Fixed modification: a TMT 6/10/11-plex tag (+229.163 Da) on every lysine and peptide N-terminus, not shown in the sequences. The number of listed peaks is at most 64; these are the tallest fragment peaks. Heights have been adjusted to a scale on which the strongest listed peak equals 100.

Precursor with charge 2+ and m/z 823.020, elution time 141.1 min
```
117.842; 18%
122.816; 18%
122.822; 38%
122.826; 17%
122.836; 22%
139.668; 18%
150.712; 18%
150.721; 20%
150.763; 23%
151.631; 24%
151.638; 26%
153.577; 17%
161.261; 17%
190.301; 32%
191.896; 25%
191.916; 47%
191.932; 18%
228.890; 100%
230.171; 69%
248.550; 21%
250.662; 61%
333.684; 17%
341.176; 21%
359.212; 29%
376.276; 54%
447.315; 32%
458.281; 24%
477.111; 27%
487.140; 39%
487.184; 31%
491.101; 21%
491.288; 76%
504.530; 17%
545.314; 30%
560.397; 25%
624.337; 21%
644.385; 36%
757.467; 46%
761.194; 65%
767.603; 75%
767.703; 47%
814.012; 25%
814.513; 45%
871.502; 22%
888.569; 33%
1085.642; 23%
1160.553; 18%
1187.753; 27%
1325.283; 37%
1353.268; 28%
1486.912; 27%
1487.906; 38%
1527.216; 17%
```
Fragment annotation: 376.276 [y1+]; 447.315 [y2+]; 560.397 [y3+]; 888.569 [y6+]; 1187.753 [y9+]; 359.212 [b1+]; 458.281 [b2+]; 545.314 [b3+]; 644.385 [b4+]; 757.467 [b5+]; 871.502 [b6+]; 1085.642 [b8+]; 814.012 [parent-H2O++]; 814.513 [parent-NH3++]; 230.171 [whole tag]
First choice: EVSVLNTLLAK [99%]
Modified residues: only the fixed ones; Molecular formula: C69[13C]8H135N15[15N]2O21; Explained intensity: 30%; Cleavages seen: 9 of 10; Taxon: Lacticaseibacillus rhamnosus; Precursor neutral mass: 1644.025 Da; Order taken from the database: T7-L8

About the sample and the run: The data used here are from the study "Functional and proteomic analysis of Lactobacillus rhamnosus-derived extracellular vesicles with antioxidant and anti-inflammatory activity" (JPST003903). The sample material stems from Lacticaseibacillus rhamnosus. Vesicles lysed in 8 M urea, reduced with DTT, alkylated with iodoacetamide, trypsin digested, C18 desalted, TMT 6-plex labelled and pooled; nano-LC on PepMap C18 50 cm, 180 min gradient, Orbitrap Exploris 480. Experimental condition: strain: BS-Pro-8 (KCTC 15876BP); material: bacterial vesicles (extracellular vesicles and cell-derived vesicles, pooled); method: TMT 6-plex, nano-LC C18, Orbitrap Exploris 480; tmt channels: extracellular vesicles and cell-derived vesicles. The proteins underwent trypsin digestion. The fragmentation method was HCD.